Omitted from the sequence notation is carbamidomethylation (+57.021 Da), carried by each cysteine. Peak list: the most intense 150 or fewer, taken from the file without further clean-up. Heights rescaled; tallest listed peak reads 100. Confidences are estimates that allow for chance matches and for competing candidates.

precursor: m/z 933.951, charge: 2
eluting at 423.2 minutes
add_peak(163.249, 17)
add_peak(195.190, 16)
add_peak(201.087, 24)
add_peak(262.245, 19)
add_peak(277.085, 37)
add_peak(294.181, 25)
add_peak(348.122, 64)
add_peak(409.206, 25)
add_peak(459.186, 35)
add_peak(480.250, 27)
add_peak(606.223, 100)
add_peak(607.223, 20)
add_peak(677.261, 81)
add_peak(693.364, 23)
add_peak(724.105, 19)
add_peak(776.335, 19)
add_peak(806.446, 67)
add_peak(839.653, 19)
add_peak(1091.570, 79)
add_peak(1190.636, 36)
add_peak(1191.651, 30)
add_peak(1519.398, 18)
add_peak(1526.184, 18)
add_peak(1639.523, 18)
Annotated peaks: int. AE at 201.087; int. EM(ox) at 277.085; y2 at 294.181; int. AEM(ox) at 348.122; y3 at 409.206; b4 at 459.186; y4 at 480.250; b5 at 606.223; b5 M+1 at 607.223; b6 at 677.261; y6 at 693.364; b7 at 776.335; y7 at 806.446; y10 at 1091.570; y11 at 1190.636
Shortlist:
* (pyro)-QFAEM(ox)AVDAVLNVADFK | very strong, 99%
Chemical formula: C84H127N19O27S; Calculated monoisotopic mass: 1865.8870 Da; Share of listed intensity explained: 79%; Bonds covered: 9 of 16; From protein: T-complex protein 1 subunit epsilon (TRIADDRAFT_37252, B3RQ14); Order taken from the database: Q1-E4, D8-V10, N12-V13, F16-K17

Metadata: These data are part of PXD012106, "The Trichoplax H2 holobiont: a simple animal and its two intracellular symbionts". Biological source: Trichoplax sp. H2. The sample: material: whole animals. Digest: trypsin. Fragmentation was carried out by HCD, with Q Exactive as the instrument.